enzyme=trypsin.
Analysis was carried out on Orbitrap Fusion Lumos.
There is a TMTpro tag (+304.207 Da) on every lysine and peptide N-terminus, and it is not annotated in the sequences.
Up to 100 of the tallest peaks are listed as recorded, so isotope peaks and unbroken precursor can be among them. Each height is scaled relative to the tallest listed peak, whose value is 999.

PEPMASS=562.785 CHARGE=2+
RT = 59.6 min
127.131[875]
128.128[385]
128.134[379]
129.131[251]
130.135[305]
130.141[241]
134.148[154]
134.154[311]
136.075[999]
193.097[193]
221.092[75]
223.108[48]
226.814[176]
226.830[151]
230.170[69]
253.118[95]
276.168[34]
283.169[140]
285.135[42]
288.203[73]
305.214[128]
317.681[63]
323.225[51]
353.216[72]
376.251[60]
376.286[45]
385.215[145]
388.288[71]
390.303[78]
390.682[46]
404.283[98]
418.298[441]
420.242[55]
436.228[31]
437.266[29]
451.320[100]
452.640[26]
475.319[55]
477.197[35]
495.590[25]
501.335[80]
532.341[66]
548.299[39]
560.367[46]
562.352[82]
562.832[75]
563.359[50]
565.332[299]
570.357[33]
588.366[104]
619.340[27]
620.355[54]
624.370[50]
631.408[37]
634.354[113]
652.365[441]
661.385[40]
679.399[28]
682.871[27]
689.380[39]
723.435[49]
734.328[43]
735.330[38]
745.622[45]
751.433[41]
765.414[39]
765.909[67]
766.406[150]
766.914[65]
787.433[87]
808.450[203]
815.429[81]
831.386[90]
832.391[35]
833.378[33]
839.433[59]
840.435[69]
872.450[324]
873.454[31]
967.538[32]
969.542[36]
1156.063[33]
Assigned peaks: 253.118 y2+ +YA, 418.298 b1+ +L, 565.332 b2+ +M(ox), 652.365 b3+ +S, 815.429 b4+ +Y, 872.450 b5+ +G, 501.335 b2-CH4SO+, 588.366 b3-CH4SO+, 634.354 b3-H2O+, 751.433 b4-CH4SO+, 808.450 b5-CH4SO+, 390.303 a1+, 624.370 a3+, 787.433 a4+, 193.097 int YG-CO, 221.092 int YG, 136.075 imm(Y), 305.214 intact tag, 127.131 reporter, 128.128 reporter, 128.134 reporter, 129.131 reporter, 130.135 reporter, 130.141 reporter, 134.148 reporter, 134.154 reporter, 873.454 b5+ isotope
Assignment: LM(ox)SYGYA, 95%
Molecular formula: C45[13C]7H78N8[15N]2O15S | Calculated monoisotopic mass: 1123.5544 Da | Explained intensity: 67% | Bond coverage: 5 of 6 | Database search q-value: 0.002 | Residues whose order the peaks leave open: Y6-A7